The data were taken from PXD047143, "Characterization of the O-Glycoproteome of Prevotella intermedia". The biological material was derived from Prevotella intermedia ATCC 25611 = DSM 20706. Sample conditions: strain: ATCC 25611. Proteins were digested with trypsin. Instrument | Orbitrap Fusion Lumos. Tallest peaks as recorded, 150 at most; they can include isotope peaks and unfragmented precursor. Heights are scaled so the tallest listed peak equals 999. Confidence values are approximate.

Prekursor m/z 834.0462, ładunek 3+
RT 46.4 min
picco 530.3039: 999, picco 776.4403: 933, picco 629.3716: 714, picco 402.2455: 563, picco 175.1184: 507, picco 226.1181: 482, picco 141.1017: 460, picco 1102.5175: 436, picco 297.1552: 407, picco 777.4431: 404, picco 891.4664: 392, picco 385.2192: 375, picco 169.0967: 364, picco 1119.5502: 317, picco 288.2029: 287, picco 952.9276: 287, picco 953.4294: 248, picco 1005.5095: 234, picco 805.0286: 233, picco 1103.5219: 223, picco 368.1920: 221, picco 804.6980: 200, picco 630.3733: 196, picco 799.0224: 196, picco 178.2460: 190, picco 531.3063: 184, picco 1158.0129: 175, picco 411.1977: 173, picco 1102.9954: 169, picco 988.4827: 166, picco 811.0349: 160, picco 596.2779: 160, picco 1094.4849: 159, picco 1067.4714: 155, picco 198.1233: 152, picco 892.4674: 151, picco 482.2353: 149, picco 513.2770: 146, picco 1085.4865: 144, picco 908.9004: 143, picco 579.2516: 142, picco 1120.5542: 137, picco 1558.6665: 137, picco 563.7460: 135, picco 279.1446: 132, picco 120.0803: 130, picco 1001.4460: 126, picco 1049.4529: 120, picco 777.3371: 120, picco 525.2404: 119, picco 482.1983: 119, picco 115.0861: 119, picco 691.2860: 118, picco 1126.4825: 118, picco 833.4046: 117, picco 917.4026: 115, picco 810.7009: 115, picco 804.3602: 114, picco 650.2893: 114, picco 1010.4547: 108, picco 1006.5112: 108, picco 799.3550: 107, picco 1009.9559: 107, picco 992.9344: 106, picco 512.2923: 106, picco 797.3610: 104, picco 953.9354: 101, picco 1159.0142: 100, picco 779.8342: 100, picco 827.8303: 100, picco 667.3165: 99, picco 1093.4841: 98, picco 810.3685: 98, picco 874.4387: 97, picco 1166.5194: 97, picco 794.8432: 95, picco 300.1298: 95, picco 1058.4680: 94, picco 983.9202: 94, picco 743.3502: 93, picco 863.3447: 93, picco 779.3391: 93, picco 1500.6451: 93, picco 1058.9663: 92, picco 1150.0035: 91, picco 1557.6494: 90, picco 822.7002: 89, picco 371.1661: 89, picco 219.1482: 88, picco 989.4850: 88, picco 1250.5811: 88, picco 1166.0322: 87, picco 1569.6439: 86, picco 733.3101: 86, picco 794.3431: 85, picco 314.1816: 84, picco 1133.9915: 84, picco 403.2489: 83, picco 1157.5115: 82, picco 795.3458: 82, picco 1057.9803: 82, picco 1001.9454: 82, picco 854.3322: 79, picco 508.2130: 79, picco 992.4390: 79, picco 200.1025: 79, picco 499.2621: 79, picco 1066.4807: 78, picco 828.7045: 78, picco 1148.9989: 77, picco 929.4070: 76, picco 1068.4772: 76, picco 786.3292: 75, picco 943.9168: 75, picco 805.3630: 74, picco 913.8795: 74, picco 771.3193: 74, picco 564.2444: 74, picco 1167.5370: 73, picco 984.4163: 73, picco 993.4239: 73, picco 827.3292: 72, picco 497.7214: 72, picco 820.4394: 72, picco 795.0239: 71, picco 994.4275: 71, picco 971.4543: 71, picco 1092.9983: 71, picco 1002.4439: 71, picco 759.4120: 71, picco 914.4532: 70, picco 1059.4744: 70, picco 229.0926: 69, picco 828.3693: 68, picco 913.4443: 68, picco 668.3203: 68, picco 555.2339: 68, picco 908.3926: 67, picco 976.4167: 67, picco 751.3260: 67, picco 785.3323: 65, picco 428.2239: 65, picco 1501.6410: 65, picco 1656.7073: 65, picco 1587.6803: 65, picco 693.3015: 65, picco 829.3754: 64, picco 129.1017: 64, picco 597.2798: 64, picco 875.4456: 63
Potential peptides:
  APQANNAFVSPEMNNDFVQNLR + an aluminium ion in place of three protons (+23.958 Da) (site open) - very likely
From protein: TonB-dependent receptor (CTM53_00360, A0AAJ3VD87)
Location: 570-591
Ions assigned:
imm(F): 120.0803
a(2): 141.1017
b(2): 169.0967
y(1): 175.1184
internal PQ-CO: 198.1233
internal QA: 200.1025
internal PQ: 226.1181
internal NN: 229.0926
b(3)-H2O: 279.1446
y(2): 288.2029
b(3): 297.1552
internal ANN: 300.1298
b(4): 368.1920
internal ANNA: 371.1661
y(3)-NH3: 385.2192
y(3): 402.2455
y(3) M+1: 403.2489
internal PQAN: 411.1977
b(5): 482.2353
y(4)-H2O: 512.2923
y(4)-NH3: 513.2770
internal PQANN: 525.2404
y(4): 530.3039
y(4) M+1: 531.3063
b(6)-NH3: 579.2516
b(6): 596.2779
b(6) M+1: 597.2798
y(5): 629.3716
y(5) M+1: 630.3733
b(7)-NH3: 650.2893
b(7): 667.3165
b(7) M+1: 668.3203
y(11)-H2O++: 693.3015
y(6)-NH3: 759.4120
y(6): 776.4403
y(6) M+1: 777.4431
y(13)-H2O++: 785.3323
y(13)++: 794.3431
y(13)++ M+1: 794.8432
y(13)++ M+2: 795.3458
b(8)-NH3: 797.3610
y(21)+++: 810.3685
y(21)+++ M+1: 810.7009
y(21)+++ M+2: 811.0349
parent-NH3+++: 828.3693
parent-NH3+++ M+1: 828.7045
y(7)-NH3: 874.4387
y(7)-NH3 M+1: 875.4456
y(7): 891.4664
y(7) M+1: 892.4674
y(15)-NH3++: 908.9004
b(9): 913.4443
b(9) M+1: 914.4532
y(15)++: 917.4026
y(16)-H2O++: 943.9168
y(16)++: 952.9276
y(16)++ M+1: 953.4294
y(16)++ M+2: 953.9354
y(8)-NH3: 988.4827
y(8)-NH3 M+1: 989.4850
y(17)-NH3++: 1001.4460
y(17)-NH3++ M+1: 1001.9454
y(17)-NH3++ M+2: 1002.4439
y(8): 1005.5095
y(8) M+1: 1006.5112
y(17)++: 1009.9559
y(17)++ M+1: 1010.4547
y(18)-NH3++: 1058.4680
y(18)-NH3++ M+1: 1058.9663
y(18)-NH3++ M+2: 1059.4744
y(19)-H2O++: 1093.4841
y(9)-NH3: 1102.5175
y(9)-NH3 M+1: 1103.5219
y(9): 1119.5502
y(9) M+1: 1120.5542
y(20)-H2O++: 1157.5115
y(20)-NH3++: 1158.0129
y(20)++: 1166.5194
y(10): 1250.5811
y(12): 1500.6451
y(12) M+1: 1501.6410
y(13): 1587.6803